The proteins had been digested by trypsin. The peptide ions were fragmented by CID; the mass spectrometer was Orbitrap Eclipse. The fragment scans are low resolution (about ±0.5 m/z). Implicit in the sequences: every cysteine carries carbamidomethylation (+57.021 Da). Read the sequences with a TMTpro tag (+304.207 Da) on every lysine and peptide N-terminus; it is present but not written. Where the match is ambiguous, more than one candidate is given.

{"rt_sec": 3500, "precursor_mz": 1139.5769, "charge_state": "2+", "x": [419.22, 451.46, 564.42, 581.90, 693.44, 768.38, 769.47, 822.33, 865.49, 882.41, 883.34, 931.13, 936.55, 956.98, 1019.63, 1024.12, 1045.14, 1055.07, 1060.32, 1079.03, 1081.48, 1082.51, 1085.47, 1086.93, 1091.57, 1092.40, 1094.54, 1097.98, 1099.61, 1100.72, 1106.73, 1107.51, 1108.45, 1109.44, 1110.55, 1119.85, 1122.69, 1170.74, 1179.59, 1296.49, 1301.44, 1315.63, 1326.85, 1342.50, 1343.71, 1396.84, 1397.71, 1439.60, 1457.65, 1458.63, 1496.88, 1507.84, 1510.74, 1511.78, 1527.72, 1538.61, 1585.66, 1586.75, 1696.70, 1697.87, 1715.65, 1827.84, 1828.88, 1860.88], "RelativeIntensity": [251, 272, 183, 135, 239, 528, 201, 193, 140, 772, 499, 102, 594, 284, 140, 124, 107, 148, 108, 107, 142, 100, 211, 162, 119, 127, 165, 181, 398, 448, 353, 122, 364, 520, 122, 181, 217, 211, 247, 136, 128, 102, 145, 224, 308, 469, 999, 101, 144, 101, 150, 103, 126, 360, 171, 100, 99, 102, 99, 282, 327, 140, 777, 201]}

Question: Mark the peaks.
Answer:
m/z 451.46: y1
m/z 564.42: y2
m/z 693.44: y3
m/z 936.55: y5
m/z 1099.61: y6
m/z 1170.74: y7
m/z 1396.84: y9
m/z 1510.74: y10
m/z 419.22: b1
m/z 768.38: b4
m/z 882.41: b5
m/z 1108.45: b7
m/z 1179.59: b8
m/z 1342.50: b9
m/z 1585.66: b11
m/z 1827.84: b13
m/z 865.49: b5-NH3
m/z 1091.57: b7-NH3
m/z 1439.60: b10-NH3
m/z 1696.70: b12-H2O or y12
m/z 769.47: b4 M+1
m/z 883.34: b5 M+1
m/z 1586.75: b11 M+1

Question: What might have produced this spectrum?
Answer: NYGENPEAYNEELK
P(correct): 99%

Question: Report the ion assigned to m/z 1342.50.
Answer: The ion observed at m/z 1342.50 is b9. It represents the first 9 residues (NYGENPEAY), charge 1+.

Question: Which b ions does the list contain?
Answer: b1, b4, b5, b7, b8, b9, b11 and b13.